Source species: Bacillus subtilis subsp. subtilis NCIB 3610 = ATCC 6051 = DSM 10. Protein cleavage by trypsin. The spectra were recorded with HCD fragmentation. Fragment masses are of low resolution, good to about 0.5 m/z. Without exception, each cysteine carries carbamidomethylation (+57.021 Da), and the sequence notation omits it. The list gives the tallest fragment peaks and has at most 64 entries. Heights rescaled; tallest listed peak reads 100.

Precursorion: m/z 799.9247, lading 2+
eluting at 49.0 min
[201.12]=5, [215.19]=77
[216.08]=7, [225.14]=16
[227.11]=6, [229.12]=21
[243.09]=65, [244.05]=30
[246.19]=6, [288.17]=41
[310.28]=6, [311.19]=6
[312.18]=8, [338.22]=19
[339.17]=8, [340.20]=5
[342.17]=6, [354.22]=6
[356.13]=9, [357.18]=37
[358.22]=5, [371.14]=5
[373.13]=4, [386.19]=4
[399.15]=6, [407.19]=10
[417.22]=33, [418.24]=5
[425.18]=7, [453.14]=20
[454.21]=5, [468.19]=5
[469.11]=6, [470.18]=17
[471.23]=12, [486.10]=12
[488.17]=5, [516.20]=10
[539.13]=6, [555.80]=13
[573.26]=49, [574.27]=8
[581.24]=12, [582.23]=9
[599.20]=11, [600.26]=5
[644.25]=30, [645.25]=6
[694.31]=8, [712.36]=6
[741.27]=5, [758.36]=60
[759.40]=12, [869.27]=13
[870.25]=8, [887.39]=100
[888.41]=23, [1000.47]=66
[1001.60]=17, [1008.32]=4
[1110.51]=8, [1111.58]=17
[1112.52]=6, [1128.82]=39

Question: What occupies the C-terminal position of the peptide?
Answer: Arginine, symbol R.

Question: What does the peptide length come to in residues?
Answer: It has 14 residues.

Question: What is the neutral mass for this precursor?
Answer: 1597.835 Da [(m/z − 1.00728) × 2].

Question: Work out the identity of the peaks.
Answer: y2 +IR = 288.17, y3 +E = 417.22, y4 +V = 516.20, y5 +G = 573.26, y6 +A = 644.25, y7 +N = 758.36, y8 +E = 887.39, y9 +L = 1000.47, b2 +EL = 243.09, b3 +L = 356.13, b4 +D = 471.23, b5 +Q = 599.20, b6 +L = 712.36, y3-18 = 399.15, y7-17 = 741.27, y10-18 = 1110.51, y10-17 = 1111.58, y10-18^2 = 555.80, b2-18 = 225.14, b3-18 = 338.22, b4-18 = 453.14, b5-18 = 581.24, b6-18 = 694.31, a2 = 215.19, y3 M+1 = 418.24, y5 M+1 = 574.27, b5 M+1 = 600.26, y6 M+1 = 645.25, y7 M+1 = 759.40, y8 M+1 = 888.41, y9 M+1 = 1001.60, y10-17 M+1 = 1112.52

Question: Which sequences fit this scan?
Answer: ELLDQLENAGVEIR
Confidence in the match: firm
Alternative assignments: nothing close

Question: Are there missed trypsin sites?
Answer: None present.

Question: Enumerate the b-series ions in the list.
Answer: b2, b3, b4, b5 and b6.